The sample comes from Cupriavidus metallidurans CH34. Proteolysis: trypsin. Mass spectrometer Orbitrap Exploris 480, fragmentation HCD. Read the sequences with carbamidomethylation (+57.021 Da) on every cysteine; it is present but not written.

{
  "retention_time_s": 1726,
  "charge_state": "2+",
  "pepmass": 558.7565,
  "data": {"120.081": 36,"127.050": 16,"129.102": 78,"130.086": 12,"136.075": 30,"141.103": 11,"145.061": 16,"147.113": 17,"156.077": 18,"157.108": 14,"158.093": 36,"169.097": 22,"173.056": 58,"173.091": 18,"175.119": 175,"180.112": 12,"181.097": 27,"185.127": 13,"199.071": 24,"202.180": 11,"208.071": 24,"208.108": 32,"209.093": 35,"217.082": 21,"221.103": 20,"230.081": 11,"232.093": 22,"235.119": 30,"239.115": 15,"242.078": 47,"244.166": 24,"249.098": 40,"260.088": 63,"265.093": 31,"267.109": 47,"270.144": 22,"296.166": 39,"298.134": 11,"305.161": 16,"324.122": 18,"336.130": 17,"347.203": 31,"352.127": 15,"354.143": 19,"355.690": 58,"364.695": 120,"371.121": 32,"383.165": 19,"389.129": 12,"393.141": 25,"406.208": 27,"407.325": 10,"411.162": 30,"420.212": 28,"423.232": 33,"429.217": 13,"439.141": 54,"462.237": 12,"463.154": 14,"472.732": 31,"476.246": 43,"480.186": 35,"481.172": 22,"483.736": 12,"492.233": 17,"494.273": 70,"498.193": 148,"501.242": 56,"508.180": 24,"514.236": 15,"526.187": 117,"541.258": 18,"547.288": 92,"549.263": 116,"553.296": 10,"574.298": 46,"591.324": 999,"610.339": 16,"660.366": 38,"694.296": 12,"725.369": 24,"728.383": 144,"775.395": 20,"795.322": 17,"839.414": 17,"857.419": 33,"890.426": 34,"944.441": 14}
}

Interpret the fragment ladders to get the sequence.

With a charge of 2+, the precursor at m/z 558.7565 amounts to 1115.498 Da as a neutral molecule.

y series, reading in from the C-terminus, initial value water plus a proton (19.018):
y1 175.119: +156.101 = R
y3 423.232: +248.113 = maybe F + T; order not shown
y4 494.273: +71.041 = A
y5 591.324: +97.051 = P
y6 728.383: +137.059 = H
y7 857.419: +129.036 = E
y8 944.441: +87.022 = S
The last y ion falls 172.06 short of MH+, which corresponds to maybe D + G; order not shown

b ions, from the N-terminus, starting at a proton (1.007):
b2 173.056: +172.049 = maybe D + G; order not shown
b3 260.088: +87.032 = S
b4 389.129: +129.041 = E
b5 526.187: +137.058 = H
b? 795.322: +269.135 = an unresolved gap
Mass difference, last b ion to MH+ minus H2O: 303.17 = maybe F + R; order not shown

The complement of y 423.232 lies 101.04 from b 795.322: T
The complement of y 175.119 lies 147.07 from b 795.322: F

These steps get as far as <172.049>SEHPATFR, leaving the gaps open.

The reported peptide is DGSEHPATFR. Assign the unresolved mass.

DG weighs 172.048, for the gap of 172.049.
Whole peptide: calculated 1115.500 Da, measured 1115.498.

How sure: confident, 99%
Annotated peaks: 120.081 imm(F) | 141.103 internal-PA-CO | 145.061 a_2 | 157.108 y_1-H2O | 158.093 y_1-NH3 | 169.097 internal-PA | 173.056 b_2 | 173.091 internal-AT | 175.119 y_1 | 199.071 internal-SE-H2O | 217.082 internal-SE | 232.093 a_3 | 235.119 internal-HP | 239.115 internal-EH-CO | 242.078 b_3-H2O | 249.098 internal-EH-H2O | 260.088 b_3 | 267.109 internal-EH | 270.144 internal-PAT | 296.166 y_5 2+ | 305.161 y_2-NH3 | 336.130 internal-SEH-H2O | 354.143 internal-SEH | 355.690 y_6-H2O 2+ | 364.695 y_6 2+ | 371.121 b_4-H2O | 389.129 b_4 | 406.208 y_3-NH3 | 411.162 internal-GSEH | 420.212 y_7-H2O 2+ | 423.232 y_3 | 429.217 y_7 2+ | 472.732 y_8 2+ | 492.233 y_9-H2O 2+ | 494.273 y_4 | 498.193 a_5 | 501.242 y_9 2+ | 508.180 b_5-H2O | 526.187 b_5 | 574.298 y_5-NH3 | 591.324 y_5 | 728.383 y_6 | 795.322 b_8 | 839.414 y_7-H2O | 857.419 y_7 | 944.441 y_8